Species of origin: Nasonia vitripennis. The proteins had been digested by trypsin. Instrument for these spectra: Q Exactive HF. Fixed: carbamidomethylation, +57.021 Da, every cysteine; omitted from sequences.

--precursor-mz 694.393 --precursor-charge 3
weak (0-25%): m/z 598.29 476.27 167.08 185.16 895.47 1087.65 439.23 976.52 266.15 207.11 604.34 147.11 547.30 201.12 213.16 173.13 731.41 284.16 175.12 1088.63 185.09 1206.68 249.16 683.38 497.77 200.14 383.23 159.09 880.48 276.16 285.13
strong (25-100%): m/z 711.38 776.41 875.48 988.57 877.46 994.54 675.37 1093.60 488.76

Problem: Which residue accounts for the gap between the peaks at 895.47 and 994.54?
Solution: Subtraction gives 99.07, which matches the residue mass of valine (V) (99.07).

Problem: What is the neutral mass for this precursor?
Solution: 2080.157 Da, i.e. (m/z − 1.00728) × 3.

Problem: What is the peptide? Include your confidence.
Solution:
1. HFAELLPSVVLVTAQSIEK | 0.99

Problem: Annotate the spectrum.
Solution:
147.11  y1+
167.08  int(PS-H2O)
173.13  int(VT-CO)
185.09  int(PS)
185.16  int(VL-CO)
201.12  int(VT)
213.16  int(VL)
266.15  int(PSV-H2O)
276.16  y2+
284.16  int(PSV)
285.13  b2+
383.23  int(PSVV)
439.23  b8-H2O++
476.27  y4+
488.76  b9-H2O++
497.77  b9++
547.30  b10++
598.29  b5+
604.34  y5+
675.37  y6+
683.38  a6+
711.38  b6+
776.41  y7+
875.48  y8+
877.46  b8-H2O+
895.47  b8+
976.52  b9-H2O+
988.57  y9+
994.54  b9+
1093.60  b10+
1206.68  b11+

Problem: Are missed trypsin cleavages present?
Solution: It has none.

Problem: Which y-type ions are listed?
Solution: y1, y2, y4, y5, y6, y7, y8 and y9.

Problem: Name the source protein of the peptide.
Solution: TOG domain-containing protein (100114314, A0A7M7G908), residues 210 to 228.